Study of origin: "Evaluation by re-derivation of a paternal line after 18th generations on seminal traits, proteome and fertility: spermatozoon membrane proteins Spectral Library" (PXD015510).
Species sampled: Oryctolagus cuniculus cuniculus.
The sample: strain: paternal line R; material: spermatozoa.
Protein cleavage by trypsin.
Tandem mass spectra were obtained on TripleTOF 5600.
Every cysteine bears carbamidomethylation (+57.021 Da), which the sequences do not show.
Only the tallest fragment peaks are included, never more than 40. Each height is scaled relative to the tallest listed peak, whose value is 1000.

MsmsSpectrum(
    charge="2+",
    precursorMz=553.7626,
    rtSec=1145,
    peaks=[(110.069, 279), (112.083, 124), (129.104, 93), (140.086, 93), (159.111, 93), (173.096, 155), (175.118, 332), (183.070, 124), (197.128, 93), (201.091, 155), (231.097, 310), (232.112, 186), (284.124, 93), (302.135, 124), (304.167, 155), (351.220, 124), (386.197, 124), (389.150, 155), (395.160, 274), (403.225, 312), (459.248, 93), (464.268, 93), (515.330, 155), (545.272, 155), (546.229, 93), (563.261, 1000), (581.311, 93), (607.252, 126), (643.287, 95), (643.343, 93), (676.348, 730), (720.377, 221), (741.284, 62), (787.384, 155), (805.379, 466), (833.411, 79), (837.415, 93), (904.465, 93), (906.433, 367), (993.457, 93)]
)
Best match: EATELCVER, probability 99%
Monoisotopic mass: 1105.5074 Da; Mass error: +3.0 ppm; Matched intensity: 57%; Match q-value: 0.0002; Source protein: Hormone-sensitive lipase (LIPE, G1SCF1); Position in protein: 1057-1065; Taxon: Oryctolagus cuniculus
Assigned peaks:
- y1, 175.118
- TE internal, 231.097
- b3-H2O, 284.124
- b3, 302.135
- y2, 304.167
- y3-NH3, 386.197
- CVE internal, 389.150
- y3, 403.225
- y4-NH3, 546.229
- y4, 563.261
- y5, 676.348
- y6-H2O, 787.384
- y6, 805.379
- y7, 906.433